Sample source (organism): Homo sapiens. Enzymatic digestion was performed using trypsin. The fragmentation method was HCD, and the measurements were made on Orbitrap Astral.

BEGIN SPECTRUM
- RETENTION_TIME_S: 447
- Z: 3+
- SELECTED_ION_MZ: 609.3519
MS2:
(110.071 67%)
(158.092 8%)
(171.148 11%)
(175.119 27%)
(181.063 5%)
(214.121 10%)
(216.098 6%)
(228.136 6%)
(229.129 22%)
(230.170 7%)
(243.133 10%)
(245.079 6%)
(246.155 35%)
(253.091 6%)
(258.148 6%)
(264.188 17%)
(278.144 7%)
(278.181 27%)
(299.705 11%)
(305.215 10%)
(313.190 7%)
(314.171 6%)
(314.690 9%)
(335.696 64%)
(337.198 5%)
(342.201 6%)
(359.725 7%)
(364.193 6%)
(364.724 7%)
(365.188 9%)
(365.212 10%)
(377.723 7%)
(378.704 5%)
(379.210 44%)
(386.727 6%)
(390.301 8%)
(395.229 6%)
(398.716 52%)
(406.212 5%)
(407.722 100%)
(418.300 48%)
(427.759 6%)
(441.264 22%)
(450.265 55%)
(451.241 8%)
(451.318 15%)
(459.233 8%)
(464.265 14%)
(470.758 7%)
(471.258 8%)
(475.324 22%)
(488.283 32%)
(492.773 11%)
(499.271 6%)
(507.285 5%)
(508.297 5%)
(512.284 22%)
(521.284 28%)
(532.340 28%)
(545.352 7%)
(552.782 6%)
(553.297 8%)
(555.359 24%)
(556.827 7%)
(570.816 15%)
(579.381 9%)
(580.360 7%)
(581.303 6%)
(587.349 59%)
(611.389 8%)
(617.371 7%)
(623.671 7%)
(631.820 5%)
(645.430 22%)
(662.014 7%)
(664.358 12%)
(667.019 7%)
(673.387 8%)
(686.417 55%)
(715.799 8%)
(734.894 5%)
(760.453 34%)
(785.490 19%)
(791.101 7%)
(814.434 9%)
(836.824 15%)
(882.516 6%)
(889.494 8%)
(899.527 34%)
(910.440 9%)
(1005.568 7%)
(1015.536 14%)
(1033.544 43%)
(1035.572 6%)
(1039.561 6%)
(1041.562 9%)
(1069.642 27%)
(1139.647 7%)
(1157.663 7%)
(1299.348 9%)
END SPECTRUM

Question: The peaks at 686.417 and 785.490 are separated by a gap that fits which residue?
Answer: Peak-to-peak difference 99.073; matches valine (V), residue mass 99.068.

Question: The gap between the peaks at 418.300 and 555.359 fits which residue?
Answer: Spacing 137.059 -> histidine (H), residue mass 137.059.

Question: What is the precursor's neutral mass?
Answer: Taking the proton mass 1.00728 off the m/z and then multiplying by 3 gives 1825.034 Da.

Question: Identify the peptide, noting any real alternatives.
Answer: (+304.21)-LHDSGLNVVVLEAR
Estimated probability: 0.99

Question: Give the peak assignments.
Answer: y1 (175.12), y2 (246.16), y4 (488.28), y5 (587.35), y6 (686.42), y7 (785.49), y8 (899.53), y8^2 (450.27), y10 (1069.64), b1 (418.30), b2 (555.36), b2^2 (278.18), b3^2 (335.70), b4^2 (379.21), b5 (814.43), b5^2 (407.72), b6^2 (464.27), b7 (1041.56), b7^2 (521.28), b8^2 (570.82), y1-NH3 (158.09), y2-NH3 (229.13), y4-NH3 (471.26), y8-H2O^2 (441.26), y11-NH3 (1139.65), b5-H2O^2 (398.72), b7-H2O^2 (512.28), a1 (390.30), internal-LN (228.14), internal-LE (243.13), internal-HD (253.09), internal-LEA (314.17), internal-VLE (342.20), imm. H (110.07), intact tag (305.22)

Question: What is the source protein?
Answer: Amine oxidase [flavin-containing] B (MAOB, P27338), residues 23 to 36.